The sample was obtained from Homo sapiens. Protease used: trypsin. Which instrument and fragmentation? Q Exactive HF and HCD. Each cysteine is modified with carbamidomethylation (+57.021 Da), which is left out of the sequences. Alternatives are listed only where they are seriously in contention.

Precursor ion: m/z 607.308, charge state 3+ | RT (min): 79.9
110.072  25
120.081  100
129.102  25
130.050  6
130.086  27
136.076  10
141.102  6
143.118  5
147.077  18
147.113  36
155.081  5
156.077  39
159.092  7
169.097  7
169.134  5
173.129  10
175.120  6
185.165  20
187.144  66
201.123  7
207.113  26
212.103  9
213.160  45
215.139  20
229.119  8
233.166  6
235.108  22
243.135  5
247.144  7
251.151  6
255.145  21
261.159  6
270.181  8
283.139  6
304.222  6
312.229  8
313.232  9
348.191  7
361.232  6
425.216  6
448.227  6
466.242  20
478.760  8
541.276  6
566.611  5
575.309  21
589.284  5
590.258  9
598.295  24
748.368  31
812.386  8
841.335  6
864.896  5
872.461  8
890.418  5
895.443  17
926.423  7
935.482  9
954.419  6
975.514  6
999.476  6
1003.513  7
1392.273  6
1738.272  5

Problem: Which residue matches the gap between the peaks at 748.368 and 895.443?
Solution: Between the peaks lies a gap of 147.075, matching phenylalanine (F), for which the residue mass is 147.068.

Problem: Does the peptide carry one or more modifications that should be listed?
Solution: Nope.

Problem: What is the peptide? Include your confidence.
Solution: LHGGTPANFLDVGGGATVH (0.99)

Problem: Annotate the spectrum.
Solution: y1 = 156.077, y2 = 255.145, y6 = 541.276, y7 = 598.295, y9 = 812.386, b2 = 251.151, b5 = 466.242, b8 = 748.368, b9 = 895.443, b9(2+) = 448.227, internal PAN = 283.139, imm H = 110.072, imm F = 120.081

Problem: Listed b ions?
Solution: b2, b5, b8 and b9.

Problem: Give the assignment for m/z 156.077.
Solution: The signal at m/z 156.077 is annotated y1: the last residue (H), charge 1+.